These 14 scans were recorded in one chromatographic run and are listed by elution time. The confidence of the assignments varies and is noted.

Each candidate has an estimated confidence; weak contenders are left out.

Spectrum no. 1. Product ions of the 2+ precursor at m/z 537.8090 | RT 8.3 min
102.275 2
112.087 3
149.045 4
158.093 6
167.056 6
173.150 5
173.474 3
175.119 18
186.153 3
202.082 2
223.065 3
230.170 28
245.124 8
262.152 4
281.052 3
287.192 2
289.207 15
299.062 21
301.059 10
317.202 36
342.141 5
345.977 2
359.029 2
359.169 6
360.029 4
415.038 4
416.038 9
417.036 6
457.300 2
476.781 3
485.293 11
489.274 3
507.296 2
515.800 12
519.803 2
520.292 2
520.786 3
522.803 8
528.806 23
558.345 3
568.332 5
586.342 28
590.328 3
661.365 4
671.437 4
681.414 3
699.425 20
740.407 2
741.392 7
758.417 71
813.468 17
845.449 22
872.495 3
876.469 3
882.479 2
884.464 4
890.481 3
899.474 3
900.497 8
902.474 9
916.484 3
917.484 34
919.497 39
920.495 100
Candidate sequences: {"[TMT6plex]-SPATLNSR": "99%"}
Mass error: +0.2 ppm
Precursor neutral mass: 1073.603 Da
Ions assigned:
y7: 758.42
b1: 317.20
b4: 586.34
cleaved tag: 230.17
parent-18^2: 528.81
b5: 699.43
y1: 175.12
b6: 813.47
a1: 289.21
b3: 485.29
y2-17: 245.12
b7: 900.50
y7-17: 741.39
y1-17: 158.09
y3-17: 359.17
b4-18: 568.33
y6: 661.37
y2: 262.15
R-17 immonium: 112.09
b5-18: 681.41
y4: 489.27
y5: 590.33
a4: 558.35
y7-18: 740.41
int. NS: 202.08
a3: 457.30

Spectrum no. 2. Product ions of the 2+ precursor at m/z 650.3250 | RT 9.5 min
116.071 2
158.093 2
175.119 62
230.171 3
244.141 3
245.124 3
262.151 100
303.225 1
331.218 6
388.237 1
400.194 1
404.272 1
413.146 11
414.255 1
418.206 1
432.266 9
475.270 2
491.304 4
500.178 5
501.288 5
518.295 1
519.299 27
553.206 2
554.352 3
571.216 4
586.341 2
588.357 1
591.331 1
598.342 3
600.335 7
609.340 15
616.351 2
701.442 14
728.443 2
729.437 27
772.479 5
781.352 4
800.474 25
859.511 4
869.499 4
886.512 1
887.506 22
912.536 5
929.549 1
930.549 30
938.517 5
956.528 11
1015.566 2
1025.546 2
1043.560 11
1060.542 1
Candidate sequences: {"[TMT6plex]-TTSPIASC[Trioxidation]SR": "90%"}
Mass error: +1.2 ppm
Precursor neutral mass: 1298.635 Da
Ions assigned:
y2: 262.15
y1: 175.12
b3: 519.30
b5: 729.44
b6: 800.47
b7: 887.51
a5: 701.44
y3: 413.15
b2: 432.27
b1: 331.22
y4: 500.18
b3-18: 501.29
a6: 772.48
a3: 491.30
a7: 859.51
y7: 781.35
b7-18: 869.50
y5: 571.22
cleaved tag: 230.17
y2-18: 244.14
y2-17: 245.12
b4-18: 598.34
y1-17: 158.09
b4: 616.35
y5-18: 553.21
a2: 404.27
a4: 588.36
a1: 303.23
b2-18: 414.26

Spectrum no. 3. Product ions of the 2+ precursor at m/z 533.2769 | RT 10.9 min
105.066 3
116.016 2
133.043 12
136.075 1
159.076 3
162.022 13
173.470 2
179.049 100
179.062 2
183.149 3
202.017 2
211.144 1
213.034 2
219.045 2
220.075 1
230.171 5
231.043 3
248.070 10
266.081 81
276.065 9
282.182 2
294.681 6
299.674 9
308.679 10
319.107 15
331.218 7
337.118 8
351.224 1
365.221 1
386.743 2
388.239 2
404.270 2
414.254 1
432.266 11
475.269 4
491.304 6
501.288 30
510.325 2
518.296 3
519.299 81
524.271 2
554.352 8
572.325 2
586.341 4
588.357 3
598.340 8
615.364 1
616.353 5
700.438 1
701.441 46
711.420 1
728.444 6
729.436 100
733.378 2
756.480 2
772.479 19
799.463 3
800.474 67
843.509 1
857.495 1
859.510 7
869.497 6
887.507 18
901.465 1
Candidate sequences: {"[TMT6plex]-TTSPIASC[Carbamidomethyl]": "99%"}
Mass error: +1.6 ppm
Precursor neutral mass: 1064.539 Da
Ions assigned:
y1: 179.05
b5: 729.44
y2: 266.08
b3: 519.30
b6: 800.47
a5: 701.44
b3-18: 501.29
a6: 772.48
b7: 887.51
y3-18: 319.11
C(cam) immonium: 133.04
b2: 432.27
y2-18: 248.07
y3: 337.12
b4-18: 598.34
a7: 859.51
b1: 331.22
a3: 491.30
b7-18: 869.50
b4: 616.35
cleaved tag: 230.17
a4: 588.36
int. PI-28: 183.15
int. AS: 159.08
parent-18^2: 524.27
int. PIA: 282.18
a2: 404.27
int. PI: 211.14
b2-18: 414.25
b5-18: 711.42

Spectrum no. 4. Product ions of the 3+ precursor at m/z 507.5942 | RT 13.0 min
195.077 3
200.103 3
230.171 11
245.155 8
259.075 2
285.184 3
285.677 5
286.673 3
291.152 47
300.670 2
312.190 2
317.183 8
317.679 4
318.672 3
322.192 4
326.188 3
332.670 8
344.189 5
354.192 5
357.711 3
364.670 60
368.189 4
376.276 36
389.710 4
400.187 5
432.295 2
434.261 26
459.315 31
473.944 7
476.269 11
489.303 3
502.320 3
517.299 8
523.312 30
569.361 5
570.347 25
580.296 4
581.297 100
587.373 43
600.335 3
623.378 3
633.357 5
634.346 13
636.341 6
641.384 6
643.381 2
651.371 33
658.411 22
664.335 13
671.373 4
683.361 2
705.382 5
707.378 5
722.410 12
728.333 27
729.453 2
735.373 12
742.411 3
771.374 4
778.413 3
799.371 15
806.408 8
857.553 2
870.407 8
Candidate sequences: {"[TMT6plex]-FGMM[Dioxidation]AAQM[Oxidation]K[TMT6plex]": "50%", "[TMT6plex]-FGM[Dioxidation]MAAQM[Oxidation]K[TMT6plex]": "40%"}
The doubt is over which residue is modified.
Precursor neutral mass: 1519.761 Da
Ions assigned for the leading candidate:
y3-64: 587.37
y1: 376.28
y3: 651.37
y2-64: 459.32
y2: 523.31
b4: 728.33
b2: 434.26
y4-64: 658.41
b5: 799.37
y3-17: 634.35
y4: 722.41
cleaved tag: 230.17
b6: 870.41
y4-17: 705.38
y3-18: 633.36
a5: 771.37
y3-17^2: 317.68
y3^2: 326.19
y5-64: 729.45

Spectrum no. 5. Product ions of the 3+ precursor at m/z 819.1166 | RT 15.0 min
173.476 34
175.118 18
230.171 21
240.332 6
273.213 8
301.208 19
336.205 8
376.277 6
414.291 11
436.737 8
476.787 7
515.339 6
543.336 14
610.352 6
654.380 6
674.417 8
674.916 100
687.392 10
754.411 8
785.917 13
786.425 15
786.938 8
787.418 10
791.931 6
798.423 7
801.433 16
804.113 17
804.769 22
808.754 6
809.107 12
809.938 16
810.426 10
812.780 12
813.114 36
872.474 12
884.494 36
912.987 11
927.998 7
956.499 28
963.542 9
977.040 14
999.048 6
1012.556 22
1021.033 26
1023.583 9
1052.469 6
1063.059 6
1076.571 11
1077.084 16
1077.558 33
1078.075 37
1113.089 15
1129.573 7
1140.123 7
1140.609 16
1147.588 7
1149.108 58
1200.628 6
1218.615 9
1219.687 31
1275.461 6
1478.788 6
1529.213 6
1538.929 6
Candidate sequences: {"[TMT6plex]-ALESGNASTSAPVRPVSVAQQR via the M+1 peak": "99%"}
Precursor neutral mass: 2454.328 Da (M+1 peak)
Ions assigned:
y8: 884.49
parent-17^3: 813.11
y21^2: 1077.56
y11-17: 1219.69
y19^2: 956.50
y20^2: 1021.03
b19^2: 1012.56
cleaved tag: 230.17
b1: 301.21
y1: 175.12
b6: 801.43
b21^2: 1140.61
b14^2+i: 786.43
b18^2: 977.04
b3: 543.34
b14^2: 785.92
b7: 872.47
parent-18^3: 812.78
y18^2: 912.99
b20^2: 1076.57
b2: 414.29
b5: 687.39
y9-17: 1023.58
b11: 1218.62
a1: 273.21
b10: 1147.59
b10-18: 1129.57
y14-17: 1478.79
y11-17^2: 610.35
y12^2: 654.38
y15^2: 791.93
b11-18: 1200.63
a3: 515.34

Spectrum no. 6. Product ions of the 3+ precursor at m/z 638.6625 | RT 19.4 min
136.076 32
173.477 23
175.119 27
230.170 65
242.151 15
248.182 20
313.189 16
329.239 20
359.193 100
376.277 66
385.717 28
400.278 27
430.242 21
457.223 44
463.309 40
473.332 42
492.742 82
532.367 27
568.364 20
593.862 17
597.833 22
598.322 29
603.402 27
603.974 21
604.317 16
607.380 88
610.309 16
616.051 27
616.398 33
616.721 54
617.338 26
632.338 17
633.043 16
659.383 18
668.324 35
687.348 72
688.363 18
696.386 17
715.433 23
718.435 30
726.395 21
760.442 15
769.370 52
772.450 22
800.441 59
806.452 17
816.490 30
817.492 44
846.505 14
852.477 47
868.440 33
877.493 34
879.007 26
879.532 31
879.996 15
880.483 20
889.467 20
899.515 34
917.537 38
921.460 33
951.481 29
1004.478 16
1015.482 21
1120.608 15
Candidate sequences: {"[TMT6plex]-N[Deamidated]DVGALVM[Oxidation]VTGGHNAGR": "75%"}
Precursor neutral mass: 1912.966 Da
Ions assigned:
b5: 687.35
cleaved tag: 230.17
b6: 800.44
y8: 769.37
y7: 668.32
b7: 899.52
y9: 868.44
y10-64: 951.48
y1: 175.12
y10: 1015.48

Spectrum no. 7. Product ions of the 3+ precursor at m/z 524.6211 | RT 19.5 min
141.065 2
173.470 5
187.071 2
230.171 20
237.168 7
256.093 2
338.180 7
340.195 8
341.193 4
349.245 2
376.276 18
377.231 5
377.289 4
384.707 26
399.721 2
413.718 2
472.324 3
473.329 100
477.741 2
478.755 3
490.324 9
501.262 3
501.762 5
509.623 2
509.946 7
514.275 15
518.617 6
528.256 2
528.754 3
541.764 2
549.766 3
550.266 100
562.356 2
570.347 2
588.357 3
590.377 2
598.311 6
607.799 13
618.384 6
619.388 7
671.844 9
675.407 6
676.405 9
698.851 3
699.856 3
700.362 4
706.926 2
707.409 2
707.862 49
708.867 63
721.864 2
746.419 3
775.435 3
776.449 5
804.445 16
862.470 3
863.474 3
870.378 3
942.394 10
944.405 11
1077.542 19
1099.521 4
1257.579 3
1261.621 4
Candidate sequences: {"[TMT6plex]-FLQGEGTDPK[TMT6plex] with a sodium ion in place of a proton (+21.982 Da) (unlocalised)": "90%"}
Precursor neutral mass: 1570.841 Da
Ions assigned:
y2: 473.33
cleaved tag: 230.17
y1: 376.28
b2: 490.32
y2^2: 237.17
parent-18^3: 518.62
b3: 618.38
y9^2: 598.31
b4: 675.41
b8: 1099.52
y5: 746.42
y3: 588.36
y8^2: 541.76
a1: 349.25
y7^2: 477.74
y3-18: 570.35

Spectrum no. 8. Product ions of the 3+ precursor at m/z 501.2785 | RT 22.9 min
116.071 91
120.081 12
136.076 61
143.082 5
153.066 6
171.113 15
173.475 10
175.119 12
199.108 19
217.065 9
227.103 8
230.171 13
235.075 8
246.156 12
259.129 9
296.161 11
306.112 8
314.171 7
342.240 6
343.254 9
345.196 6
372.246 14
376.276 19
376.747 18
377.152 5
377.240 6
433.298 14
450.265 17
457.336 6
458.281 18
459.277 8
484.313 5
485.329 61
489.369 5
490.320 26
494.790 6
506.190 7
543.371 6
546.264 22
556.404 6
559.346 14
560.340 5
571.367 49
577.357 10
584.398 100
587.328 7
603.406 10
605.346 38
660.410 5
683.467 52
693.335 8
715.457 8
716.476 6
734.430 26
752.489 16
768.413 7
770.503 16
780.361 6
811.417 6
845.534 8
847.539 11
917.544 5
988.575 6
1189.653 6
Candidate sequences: {"[TMT6plex]-AALVVSM[Oxidation]AAEPTP": "99%"}
Mass error: +5.1 ppm
Precursor neutral mass: 1500.814 Da
Ions assigned:
b4: 584.40
y1: 116.07
b3: 485.33
b5: 683.47
y2-18: 199.11
b6-18: 752.49
b6: 770.50
b2: 372.25
cleaved tag: 230.17
y3-18: 296.16
int. SM[Oxidation]A: 306.11
y3: 314.17
a4: 556.40
b8: 988.58
a3: 457.34
int. SM[Oxidation]AA: 377.15

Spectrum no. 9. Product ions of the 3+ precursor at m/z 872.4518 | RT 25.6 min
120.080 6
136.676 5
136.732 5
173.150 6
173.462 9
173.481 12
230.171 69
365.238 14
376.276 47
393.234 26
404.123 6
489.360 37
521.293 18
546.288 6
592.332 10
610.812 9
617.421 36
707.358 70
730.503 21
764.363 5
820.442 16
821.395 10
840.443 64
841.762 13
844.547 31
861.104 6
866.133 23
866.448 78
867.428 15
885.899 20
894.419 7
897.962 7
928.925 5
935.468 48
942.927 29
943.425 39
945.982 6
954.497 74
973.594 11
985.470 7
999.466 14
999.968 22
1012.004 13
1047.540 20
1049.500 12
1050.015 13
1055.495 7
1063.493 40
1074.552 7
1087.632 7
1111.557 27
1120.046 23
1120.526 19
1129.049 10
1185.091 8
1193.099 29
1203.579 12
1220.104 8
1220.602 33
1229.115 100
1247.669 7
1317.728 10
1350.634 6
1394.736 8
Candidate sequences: {"[TMT6plex]-YQADIDREFC[Carbamidomethyl]NENLQLK[TMT6plex] via the M+1 peak": "99%"}
Precursor neutral mass: 2614.334 Da (M+1 peak)
Ions assigned:
parent-17^3: 866.45
y13^2: 954.50
b4: 707.36
cleaved tag: 230.17
y11^2: 840.44
b6: 935.47
y1: 376.28
b15^2: 1063.49
b13^2+i: 943.43
y2: 489.36
y3: 617.42
b8: 1220.60
y5: 844.55
b13^2: 942.93
y16^2: 1111.56
b1: 393.23
b16^2: 1120.05
b14^2+i: 999.97
y4: 730.50
y15^2: 1047.54
b12^2: 885.90
b2: 521.29
b5: 820.44
b14^2: 999.47
a1: 365.24
y14^2: 1012.00
b8-17: 1203.58
y6: 973.59
b3: 592.33
b8^2: 610.81
y9: 1394.74
b7-17: 1074.55
y12^2: 897.96
y7: 1087.63
y8: 1247.67
int. C[Carbamidomethyl]NE: 404.12
y13-17^2: 945.98
F immonium: 120.08
b7^2: 546.29
b10^2: 764.36

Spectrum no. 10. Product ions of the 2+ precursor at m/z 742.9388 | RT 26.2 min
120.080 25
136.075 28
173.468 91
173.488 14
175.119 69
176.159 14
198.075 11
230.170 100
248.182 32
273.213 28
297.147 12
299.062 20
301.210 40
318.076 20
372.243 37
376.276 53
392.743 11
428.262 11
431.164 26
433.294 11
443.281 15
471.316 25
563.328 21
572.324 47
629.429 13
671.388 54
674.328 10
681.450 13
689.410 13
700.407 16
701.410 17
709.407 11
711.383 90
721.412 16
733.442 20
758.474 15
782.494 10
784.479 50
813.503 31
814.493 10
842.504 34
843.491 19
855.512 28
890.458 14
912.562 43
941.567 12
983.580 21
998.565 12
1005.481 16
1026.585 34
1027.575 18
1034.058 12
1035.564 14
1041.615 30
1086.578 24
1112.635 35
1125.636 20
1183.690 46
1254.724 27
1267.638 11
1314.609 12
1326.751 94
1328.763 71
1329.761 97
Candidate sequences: {"[TMT6plex]-AAAEVLAGNVLAR via the M+1 peak": "90%"}
Precursor neutral mass: 1483.863 Da (M+1 peak)
Ions assigned:
cleaved tag: 230.17
y1: 175.12
b5: 671.39
b6: 784.48
b4: 572.32
y12: 1183.69
y9: 912.56
b1: 301.21
b2: 372.24
y11: 1112.64
b9: 1026.59
y8: 813.50
y10: 1041.62
a1: 273.21
b7: 855.51
b10: 1125.64
parent-18^2: 733.44
y7+i: 701.41
y7: 700.41
b3: 443.28

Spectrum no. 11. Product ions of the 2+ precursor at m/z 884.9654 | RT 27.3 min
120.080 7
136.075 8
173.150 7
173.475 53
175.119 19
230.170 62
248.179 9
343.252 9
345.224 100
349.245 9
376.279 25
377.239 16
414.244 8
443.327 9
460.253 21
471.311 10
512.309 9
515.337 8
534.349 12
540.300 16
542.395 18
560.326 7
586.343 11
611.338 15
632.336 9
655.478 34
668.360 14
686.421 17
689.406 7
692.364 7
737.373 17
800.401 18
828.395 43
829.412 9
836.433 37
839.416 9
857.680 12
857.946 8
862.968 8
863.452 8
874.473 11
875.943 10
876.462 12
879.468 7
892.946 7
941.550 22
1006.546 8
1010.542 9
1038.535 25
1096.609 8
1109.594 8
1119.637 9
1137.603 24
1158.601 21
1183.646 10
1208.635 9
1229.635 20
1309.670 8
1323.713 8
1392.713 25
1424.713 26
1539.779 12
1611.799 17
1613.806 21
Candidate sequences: {"[TMT6plex]-FYAGC[Carbamidomethyl]PLVATN[Deamidated]GLR": "99%"}
Mass error: -1.0 ppm
Precursor neutral mass: 1767.916 Da
Ions assigned:
y3: 345.22
cleaved tag: 230.17
b5: 828.40
b11: 1424.71
y13: 1392.71
b7: 1038.54
b8: 1137.60
y9: 941.55
y11: 1158.60
y4: 460.25
y12: 1229.64
y1: 175.12
a5: 800.40
b1: 377.24
b2: 540.30
b3: 611.34
b4: 668.36
parent-17^2: 876.46
y6: 632.34
a1: 349.25
b9: 1208.64
a2: 512.31
Y immonium: 136.08
b10: 1309.67
F immonium: 120.08

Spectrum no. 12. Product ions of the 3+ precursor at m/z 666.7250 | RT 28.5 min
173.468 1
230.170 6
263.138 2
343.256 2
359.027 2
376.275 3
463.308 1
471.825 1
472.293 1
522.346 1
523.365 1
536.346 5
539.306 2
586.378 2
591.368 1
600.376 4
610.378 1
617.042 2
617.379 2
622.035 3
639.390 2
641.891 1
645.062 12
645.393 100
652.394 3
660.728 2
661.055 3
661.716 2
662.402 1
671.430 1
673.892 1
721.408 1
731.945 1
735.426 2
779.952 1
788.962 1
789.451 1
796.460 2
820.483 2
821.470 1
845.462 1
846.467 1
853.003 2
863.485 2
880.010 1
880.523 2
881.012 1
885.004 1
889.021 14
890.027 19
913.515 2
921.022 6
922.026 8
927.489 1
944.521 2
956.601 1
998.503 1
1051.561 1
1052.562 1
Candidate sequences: {"[TMT6plex]-LEK[TMT6plex]LEQM[Oxidation]LM[Dioxidation]K[TMT6plex]": "40%"}
Precursor neutral mass: 1997.153 Da
Ions assigned:
parent-64^3: 645.39
cleaved tag: 230.17
b5^2: 536.35
b6^2: 600.38
y1: 376.28
parent-17^3: 661.06
y3: 652.39
y4-64: 735.43
y5-64: 863.49
y2: 539.31
parent-18^3: 660.73
b1: 343.26
b2: 472.29
b4^2: 471.83
b4-17^2: 463.31
b7^2: 673.89
y5: 927.49
b6-18^2: 591.37

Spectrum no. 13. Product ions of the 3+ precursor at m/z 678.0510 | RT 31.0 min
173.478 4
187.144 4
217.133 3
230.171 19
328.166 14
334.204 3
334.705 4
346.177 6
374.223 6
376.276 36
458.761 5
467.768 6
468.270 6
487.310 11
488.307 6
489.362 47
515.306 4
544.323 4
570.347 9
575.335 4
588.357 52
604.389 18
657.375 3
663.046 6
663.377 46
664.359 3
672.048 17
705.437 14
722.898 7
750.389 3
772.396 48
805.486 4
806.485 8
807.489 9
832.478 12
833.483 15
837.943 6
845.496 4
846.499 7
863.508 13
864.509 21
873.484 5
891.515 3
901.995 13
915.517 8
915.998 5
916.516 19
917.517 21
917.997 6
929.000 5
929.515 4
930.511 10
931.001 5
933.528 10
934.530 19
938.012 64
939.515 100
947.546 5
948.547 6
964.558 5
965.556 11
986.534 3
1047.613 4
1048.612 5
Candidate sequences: none found
Precursor neutral mass: 2031.131 Da

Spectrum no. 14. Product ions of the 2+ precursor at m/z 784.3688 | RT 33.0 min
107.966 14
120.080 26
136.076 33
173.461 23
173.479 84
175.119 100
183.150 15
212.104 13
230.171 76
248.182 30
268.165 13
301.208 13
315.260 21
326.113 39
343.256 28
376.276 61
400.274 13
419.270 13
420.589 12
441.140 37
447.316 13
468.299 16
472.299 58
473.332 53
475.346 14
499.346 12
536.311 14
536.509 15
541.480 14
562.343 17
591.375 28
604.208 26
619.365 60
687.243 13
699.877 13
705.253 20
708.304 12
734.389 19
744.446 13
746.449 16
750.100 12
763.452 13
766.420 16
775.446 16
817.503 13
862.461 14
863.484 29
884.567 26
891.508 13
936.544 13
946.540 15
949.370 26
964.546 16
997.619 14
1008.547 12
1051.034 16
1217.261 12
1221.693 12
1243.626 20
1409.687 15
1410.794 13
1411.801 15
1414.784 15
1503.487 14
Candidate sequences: {"[TMT6plex]-IEFPFTYDC[Trioxidation]R": "90%"}
Mass error: +0.2 ppm
Precursor neutral mass: 1566.723 Da
Ions assigned:
y1: 175.12
cleaved tag: 230.17
b3: 619.37
b2: 472.30
y2: 326.11
y3: 441.14
Y immonium: 136.08
b5: 863.48
b1: 343.26
a3: 591.38
y4: 604.21
F immonium: 120.08
y7: 949.37
a1: 315.26
y5: 705.25
b6: 964.55
b6-18: 946.54
a6: 936.54
y5-18: 687.24

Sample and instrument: Species: Chlamydomonas reinhardtii. Experimental condition: material: extracellular vesicles from culture medium. Protein cleavage by trypsin. Fragmentation was carried out by HCD, with Orbitrap Fusion as the instrument.